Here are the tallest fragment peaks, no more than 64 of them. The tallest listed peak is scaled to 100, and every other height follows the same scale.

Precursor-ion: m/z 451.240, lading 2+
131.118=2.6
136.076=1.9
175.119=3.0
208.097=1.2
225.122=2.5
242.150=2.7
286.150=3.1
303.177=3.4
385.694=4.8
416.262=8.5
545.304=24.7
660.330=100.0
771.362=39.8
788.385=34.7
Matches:
  LQDEIQR: 99%
Modified residues: none
Calculated mass: 900.4665 Da
Intensity explained: 98%
Cleavages seen: 6 of 6
Measured neutral mass: 900.465 Da
Order not shown by the fragments: none
Fragment ions:
| m/z | ion |
|---|---|
| 175.119 | y1 |
| 225.122 | b2-NH3 |
| 242.150 | b2 |
| 286.150 | y2-NH3 |
| 303.177 | y2 |
| 385.694 | y6-H2O^2 |
| 416.262 | y3 |
| 545.304 | y4 |
| 660.330 | y5 |
| 771.362 | y6-NH3 |
| 788.385 | y6 |

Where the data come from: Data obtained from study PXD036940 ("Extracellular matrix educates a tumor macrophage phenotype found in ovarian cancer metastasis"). Species sampled: Homo sapiens. Digest: trypsin. Spectrometer: Q Exactive.